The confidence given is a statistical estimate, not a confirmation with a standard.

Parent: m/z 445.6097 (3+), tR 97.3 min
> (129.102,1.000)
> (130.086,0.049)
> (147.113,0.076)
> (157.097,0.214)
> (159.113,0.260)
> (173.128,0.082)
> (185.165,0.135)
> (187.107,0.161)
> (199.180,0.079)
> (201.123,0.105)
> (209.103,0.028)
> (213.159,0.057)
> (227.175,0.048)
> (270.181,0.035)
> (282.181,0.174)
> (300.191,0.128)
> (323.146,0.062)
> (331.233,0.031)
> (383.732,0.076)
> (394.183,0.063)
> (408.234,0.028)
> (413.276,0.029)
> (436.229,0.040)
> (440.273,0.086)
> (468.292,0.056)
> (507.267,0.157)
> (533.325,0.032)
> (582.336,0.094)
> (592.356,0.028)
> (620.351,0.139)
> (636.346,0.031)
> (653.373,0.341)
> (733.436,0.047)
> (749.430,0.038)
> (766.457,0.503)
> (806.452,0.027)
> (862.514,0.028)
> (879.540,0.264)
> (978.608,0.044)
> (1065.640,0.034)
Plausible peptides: {"GVLSVILANHAIK": 0.99}
Backbone bonds with an ion: 10 of 12 | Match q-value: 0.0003 | Observed mass: 1333.807 Da | Residues the ladder does not order: G1-V2, A11-I12
Identified fragments: {"129.102": "a2", "130.086": "y1-NH3", "147.113": "y1", "157.097": "b2", "159.113": "internal SV-CO", "173.128": "internal LS-CO", "185.165": "internal VL-CO", "187.107": "internal SV", "199.180": "internal IL-CO", "201.123": "internal LS", "209.103": "internal HA", "213.159": "internal VL", "227.175": "internal IL", "270.181": "b3", "282.181": "internal VLS-H2O", "300.191": "internal VLS", "323.146": "internal ANH", "331.233": "y3", "383.732": "y7²⁺", "394.183": "internal ANHA", "413.276": "internal LSVI", "436.229": "internal LANH", "440.273": "y8²⁺", "468.292": "y4", "533.325": "y10²⁺", "582.336": "y5", "636.346": "y6-NH3", "653.373": "y6", "749.430": "y7-NH3", "766.457": "y7", "862.514": "y8-NH3", "879.540": "y8", "978.608": "y9", "1065.640": "y10"}

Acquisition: Cleavage enzyme: trypsin. Setup: Orbitrap Exploris 480, HCD.